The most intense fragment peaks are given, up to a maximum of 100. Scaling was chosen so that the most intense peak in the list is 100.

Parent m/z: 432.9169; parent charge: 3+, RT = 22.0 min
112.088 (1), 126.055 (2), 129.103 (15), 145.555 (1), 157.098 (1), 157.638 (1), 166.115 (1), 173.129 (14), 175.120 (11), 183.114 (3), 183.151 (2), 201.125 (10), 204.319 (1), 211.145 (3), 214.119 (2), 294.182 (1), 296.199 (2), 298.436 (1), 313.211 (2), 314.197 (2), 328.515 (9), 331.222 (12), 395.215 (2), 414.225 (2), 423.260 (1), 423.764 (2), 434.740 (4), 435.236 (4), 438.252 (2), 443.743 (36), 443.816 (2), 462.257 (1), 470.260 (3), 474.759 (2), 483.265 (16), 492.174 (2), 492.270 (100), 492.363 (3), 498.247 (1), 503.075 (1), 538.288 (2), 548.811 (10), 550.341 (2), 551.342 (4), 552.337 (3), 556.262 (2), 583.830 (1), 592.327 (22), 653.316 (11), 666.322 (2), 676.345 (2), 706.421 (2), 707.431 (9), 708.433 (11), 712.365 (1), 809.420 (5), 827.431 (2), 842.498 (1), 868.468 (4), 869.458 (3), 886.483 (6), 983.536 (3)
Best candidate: ISIPPLTEDRR
Posterior probability: 0.99
Molecular formula: C56H97N17O18
Error: +7.0 ppm
Cleavages seen: 8 of 10
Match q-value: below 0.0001
Source protein: Ribosome-recycling factor (frr, A0A4P6HIY7)
Location: 99-109
Precursor neutral mass: 1295.729 Da
Stretches of unproven order: T7-D9
Peaks accounted for:
492.27	y8++
443.74	y7++
592.33	y10++
483.27	y8-H2O++
173.13	a2
331.22	y2
653.32	internal PPLTED
175.12	y1
548.81	y9++
201.13	b2
328.52	y8+++
886.48	y7
868.47	y7-H2O
434.74	y7-H2O++
435.24	y7-NH3++
983.54	y8
183.11	b2-H2O
211.15	internal IP
869.46	y7-NH3
296.20	b3-H2O
676.35	y5
556.26	internal PLTED
314.20	y2-NH3
395.22	y6++
183.15	internal IP-CO
538.29	internal PPLTE
313.21	y2-H2O
112.09	imm(R-NH3)
712.37	internal PLTEDR
166.12	y2++

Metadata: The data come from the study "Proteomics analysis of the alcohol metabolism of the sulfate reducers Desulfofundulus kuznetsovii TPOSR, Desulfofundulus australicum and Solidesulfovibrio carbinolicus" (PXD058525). The sample: material: cells; genotype: wild type; treatment: electron donor: ethanol; dose: 20 mM; medium: sulfate basal medium with cobalt and vitamin B12; time: mid-exponential phase. Protein digestion was performed with trypsin. Instrument: Orbitrap Exploris 480; fragmentation: HCD.